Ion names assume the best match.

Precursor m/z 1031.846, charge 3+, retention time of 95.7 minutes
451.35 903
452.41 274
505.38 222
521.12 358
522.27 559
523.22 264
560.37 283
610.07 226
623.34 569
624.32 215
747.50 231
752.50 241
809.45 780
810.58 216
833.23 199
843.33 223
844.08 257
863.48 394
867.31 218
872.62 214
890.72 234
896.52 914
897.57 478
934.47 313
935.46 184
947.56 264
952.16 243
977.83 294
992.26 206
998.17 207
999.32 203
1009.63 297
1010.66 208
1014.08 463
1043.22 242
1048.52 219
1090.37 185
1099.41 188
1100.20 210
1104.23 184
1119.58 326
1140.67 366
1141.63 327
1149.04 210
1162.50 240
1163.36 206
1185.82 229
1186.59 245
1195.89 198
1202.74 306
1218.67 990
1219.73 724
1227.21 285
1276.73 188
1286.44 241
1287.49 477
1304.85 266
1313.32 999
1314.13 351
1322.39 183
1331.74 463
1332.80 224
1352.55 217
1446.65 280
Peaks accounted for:
1313.32	b24-H2O++
1218.67	b10
896.52	y6
451.35	y1
809.45	y5
1219.73	b10 isotope
623.34	y3
522.27	y2
897.57	y6 isotope
1331.74	b11
863.48	b6
1140.67	y8
1141.63	y8 isotope
1119.58	b9
934.47	b7
1009.63	y7
1227.21	b22-H2O++
1446.65	b12
452.41	y1 isotope
523.22	y2 isotope
1043.22	b18++
752.50	y4
1332.80	b11 isotope
1048.52	b8
810.58	y5 isotope
624.32	y3 isotope
1010.66	y7 isotope
1099.41	b19++
935.46	b7 isotope
1322.39	b24++
Putative IDs:
#1 [TMTpro]-AEGSDVANAVLDGADC[Trioxidation]IMLSGETAK[TMTpro] [0.80]
#2 anything else [0.20]
Observed mass: 3092.516 Da

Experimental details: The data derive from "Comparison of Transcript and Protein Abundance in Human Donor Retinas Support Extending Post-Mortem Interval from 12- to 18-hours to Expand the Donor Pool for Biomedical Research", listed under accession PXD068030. The sample is from Homo sapiens. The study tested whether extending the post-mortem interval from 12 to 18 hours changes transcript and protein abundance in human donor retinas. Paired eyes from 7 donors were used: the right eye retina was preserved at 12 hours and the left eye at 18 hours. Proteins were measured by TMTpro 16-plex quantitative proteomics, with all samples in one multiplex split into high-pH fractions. Sample conditions: material: retina (macular punch inferior to fovea); mixed in multiplex: post-mortem interval 12 h and 18 h, 7 donors; fraction: high pH fraction 22% acetonitrile. Proteins were proteolysed with trypsin. Fragment spectra were generated by CID and measured on Orbitrap Eclipse. MS2 resolution: low (0.5 m/z tolerance).